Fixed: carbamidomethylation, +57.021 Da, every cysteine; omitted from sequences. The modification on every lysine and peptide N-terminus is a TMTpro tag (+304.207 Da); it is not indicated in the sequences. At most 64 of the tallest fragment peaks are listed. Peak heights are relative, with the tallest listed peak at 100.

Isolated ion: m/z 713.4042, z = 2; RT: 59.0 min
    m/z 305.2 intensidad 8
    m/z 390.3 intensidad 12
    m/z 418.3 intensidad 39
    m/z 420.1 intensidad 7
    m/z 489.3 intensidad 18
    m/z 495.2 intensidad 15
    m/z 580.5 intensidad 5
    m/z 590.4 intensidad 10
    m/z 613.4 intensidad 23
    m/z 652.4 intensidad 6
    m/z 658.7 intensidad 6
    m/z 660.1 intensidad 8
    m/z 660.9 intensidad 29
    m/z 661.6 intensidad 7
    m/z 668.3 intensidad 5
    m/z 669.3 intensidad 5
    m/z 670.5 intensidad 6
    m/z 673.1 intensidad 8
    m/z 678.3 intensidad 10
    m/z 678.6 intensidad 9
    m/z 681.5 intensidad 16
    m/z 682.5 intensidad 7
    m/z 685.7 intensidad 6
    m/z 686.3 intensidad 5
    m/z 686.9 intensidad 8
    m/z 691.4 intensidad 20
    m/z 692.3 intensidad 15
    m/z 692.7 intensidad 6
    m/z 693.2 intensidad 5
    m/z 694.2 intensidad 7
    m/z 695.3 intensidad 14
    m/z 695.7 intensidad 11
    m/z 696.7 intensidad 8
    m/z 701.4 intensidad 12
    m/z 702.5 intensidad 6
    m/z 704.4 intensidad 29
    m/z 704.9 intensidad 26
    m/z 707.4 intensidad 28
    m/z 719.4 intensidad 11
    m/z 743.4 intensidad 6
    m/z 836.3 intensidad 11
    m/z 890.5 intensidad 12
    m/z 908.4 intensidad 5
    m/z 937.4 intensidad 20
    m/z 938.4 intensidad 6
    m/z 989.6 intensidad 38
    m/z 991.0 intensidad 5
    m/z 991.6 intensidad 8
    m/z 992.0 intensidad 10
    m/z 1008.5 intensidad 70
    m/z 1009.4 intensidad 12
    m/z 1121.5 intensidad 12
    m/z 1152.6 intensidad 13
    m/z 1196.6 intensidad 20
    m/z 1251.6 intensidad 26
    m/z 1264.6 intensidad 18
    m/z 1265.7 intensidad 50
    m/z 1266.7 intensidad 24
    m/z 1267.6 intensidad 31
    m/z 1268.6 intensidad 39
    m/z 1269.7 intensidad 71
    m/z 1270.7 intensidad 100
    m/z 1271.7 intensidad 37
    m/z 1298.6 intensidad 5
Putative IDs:
#1 LATEGNVYVR (confidence 99%)
Precursor error: -0.7 ppm; Neutral mass: 1424.794 Da; Cleavage: one end was not made by the enzyme; Order not fixed by the main ion series: G5-N6
Peak identities: y6 at 707.4 | y7 at 836.3 | y8 at 937.4 | y9 at 1008.5 | b1 at 418.3 | b2 at 489.3 | b3 at 590.4 | b4 at 719.4 | b6 at 890.5 | b7 at 989.6 | b8 at 1152.6 | b9 at 1251.6 | y3-NH3 at 420.1 | y9-NH3 at 991.6 | b4-H2O at 701.4 | a1 at 390.3 | a4 at 691.4 | prec-H2O 2+ at 704.4 | b4-H2O iso1 at 702.5 | y8 iso1 at 938.4 | y9 iso1 at 1009.4

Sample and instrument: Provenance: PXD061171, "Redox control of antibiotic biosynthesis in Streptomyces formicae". Origin (species): Streptomyces formicae. Sample details: material: whole-cell biomass; medium: SFM agar; time: 5 days growth. Proteins were proteolysed with trypsin. Spectra from Orbitrap Eclipse, fragmentation method CID. Fragments were measured at unit resolution, so match them within 0.5 m/z.